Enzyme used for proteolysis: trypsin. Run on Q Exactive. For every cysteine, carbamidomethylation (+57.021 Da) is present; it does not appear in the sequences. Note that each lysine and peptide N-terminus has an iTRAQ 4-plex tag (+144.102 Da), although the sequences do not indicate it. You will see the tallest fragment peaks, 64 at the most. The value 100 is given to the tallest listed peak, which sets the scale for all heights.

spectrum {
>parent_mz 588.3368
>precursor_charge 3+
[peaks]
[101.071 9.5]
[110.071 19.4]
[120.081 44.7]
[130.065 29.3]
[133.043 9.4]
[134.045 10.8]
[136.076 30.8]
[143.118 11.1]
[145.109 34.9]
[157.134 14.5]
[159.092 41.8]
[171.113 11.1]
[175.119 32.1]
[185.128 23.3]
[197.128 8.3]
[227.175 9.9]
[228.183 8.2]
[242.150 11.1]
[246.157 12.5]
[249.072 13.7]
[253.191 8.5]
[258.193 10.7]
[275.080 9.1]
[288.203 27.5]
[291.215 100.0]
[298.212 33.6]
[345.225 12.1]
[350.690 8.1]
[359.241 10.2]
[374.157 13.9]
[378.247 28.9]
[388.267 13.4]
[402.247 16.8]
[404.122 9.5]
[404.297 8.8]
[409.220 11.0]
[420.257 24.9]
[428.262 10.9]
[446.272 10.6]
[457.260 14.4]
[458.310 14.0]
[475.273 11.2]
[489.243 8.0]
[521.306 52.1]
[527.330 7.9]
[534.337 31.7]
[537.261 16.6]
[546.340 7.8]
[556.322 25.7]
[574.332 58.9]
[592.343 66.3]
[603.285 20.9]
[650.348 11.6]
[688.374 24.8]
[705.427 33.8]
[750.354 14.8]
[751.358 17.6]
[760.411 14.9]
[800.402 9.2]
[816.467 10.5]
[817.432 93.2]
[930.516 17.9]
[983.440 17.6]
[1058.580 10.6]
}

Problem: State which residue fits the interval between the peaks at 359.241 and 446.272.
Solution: Spacing 87.031 -> serine (S), residue mass 87.032.

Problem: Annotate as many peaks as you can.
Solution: 291.215 [y1 +K]; 420.257 [y2 +E]; 521.306 [y3 +T]; 592.343 [y4 +A]; 705.427 [y5 +I]; 246.157 [b1 +T]; 359.241 [b2 +L]; 446.272 [b3 +S]; 574.332 [b4 +Q]; 760.411 [b5 +W]; 817.432 [b6 +G]; 930.516 [b7 +L]; 1058.580 [b8 +Q]; 402.247 [y2-18]; 428.262 [b3-18]; 556.322 [b4-18]; 800.402 [b6-17]; 546.340 [a4]; 143.118 [int GL-28]; 157.134 [int IA-28]; 171.113 [int GL]; 185.128 [int IA]; 242.150 [int LQ]; 101.071 [Imm-Q]; 159.092 [Imm-W]; 145.109 [cleaved tag]

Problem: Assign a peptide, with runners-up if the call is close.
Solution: TLSQWGLQIATEK, firm, 99%

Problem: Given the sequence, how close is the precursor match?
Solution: Calculated m/z 588.3362 implies an error of +1.0 ppm.

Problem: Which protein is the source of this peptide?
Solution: Putative gag-pol protein (gag-pol, A0A346I7J8), residues 386 to 398; the same sequence is also encoded elsewhere (other genes: 3).

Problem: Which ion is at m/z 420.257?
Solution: m/z 420.257: y2, the last 2 residues (EK), charge 1+.